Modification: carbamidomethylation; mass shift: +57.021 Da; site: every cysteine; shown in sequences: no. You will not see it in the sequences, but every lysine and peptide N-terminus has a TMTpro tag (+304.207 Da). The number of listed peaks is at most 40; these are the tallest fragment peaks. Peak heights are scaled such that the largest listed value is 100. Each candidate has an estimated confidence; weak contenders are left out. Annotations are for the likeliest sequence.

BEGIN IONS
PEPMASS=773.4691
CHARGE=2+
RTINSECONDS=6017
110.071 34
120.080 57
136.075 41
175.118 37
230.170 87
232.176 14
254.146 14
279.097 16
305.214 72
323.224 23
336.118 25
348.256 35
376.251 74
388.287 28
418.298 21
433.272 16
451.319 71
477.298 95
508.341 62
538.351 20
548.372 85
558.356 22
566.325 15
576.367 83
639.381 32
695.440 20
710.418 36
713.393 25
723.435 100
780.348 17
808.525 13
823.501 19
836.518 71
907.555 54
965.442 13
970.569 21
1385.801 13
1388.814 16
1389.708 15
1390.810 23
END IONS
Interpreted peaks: 120.08 = Imm-F, 305.21 = tag ion, 348.26 = a1, 376.25 = b1, 451.32 = y1, 477.30 = b2, 508.34 = y2, 548.37 = a3, 558.36 = b3-H2O, 576.37 = b3, 639.38 = y3, 695.44 = a4, 710.42 = y4, 723.44 = b4, 808.53 = a5, 823.50 = y5, 836.52 = b5, 907.56 = b6, 970.57 = y6
Candidates, best first:
1. ATVFLAMGK (99%)
Chemical formula: C59[13C]14H122N12[15N]4O17S
Calculated monoisotopic mass: 1544.9246 Da
Precursor mass error: -0.6 ppm
Share of listed intensity explained: 67%
Bonds covered: 8 of 8

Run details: The sample was sourced from Mus musculus. Sample conditions: material: chondrocytes; extract: total protein (unenriched); fraction: 02. Proteins were cut into peptides with trypsin. MS/MS acquired on Orbitrap Fusion Lumos.